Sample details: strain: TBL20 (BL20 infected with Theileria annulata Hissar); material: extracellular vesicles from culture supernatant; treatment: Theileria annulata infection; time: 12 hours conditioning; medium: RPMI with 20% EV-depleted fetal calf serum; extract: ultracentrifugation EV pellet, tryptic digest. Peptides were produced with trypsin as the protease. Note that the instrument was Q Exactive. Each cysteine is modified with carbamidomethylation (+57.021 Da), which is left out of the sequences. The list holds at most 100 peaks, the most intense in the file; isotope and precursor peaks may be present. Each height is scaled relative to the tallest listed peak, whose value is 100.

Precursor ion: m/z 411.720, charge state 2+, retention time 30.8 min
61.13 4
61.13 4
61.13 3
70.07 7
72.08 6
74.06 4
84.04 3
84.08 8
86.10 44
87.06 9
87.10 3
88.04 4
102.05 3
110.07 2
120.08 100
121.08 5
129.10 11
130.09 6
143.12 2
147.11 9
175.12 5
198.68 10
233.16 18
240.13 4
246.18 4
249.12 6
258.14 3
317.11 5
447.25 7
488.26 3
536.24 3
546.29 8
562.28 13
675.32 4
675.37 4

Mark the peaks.
y1 +K: 147.11
y2 +V: 246.18
y4 +SN: 447.25
y5 +D: 562.28
y6 +L: 675.37
y1-H2O: 129.10
y1-NH3: 130.09
a2: 233.16
internal DSN: 317.11
imm V: 72.08
imm K-NH3: 84.08
imm L/I: 86.10
imm N: 87.06
imm D: 88.04
imm F: 120.08
imm L/I+i: 87.10
imm F+i: 121.08

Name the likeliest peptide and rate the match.
FLDSNVK
Assignment confidence: 98%

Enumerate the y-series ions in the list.
y1, y2, y4, y5 and y6.

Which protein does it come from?
Apolipoprotein B (APOB, E1BNR0), residues 1427 to 1433.

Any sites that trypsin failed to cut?
Missed cleavages: none.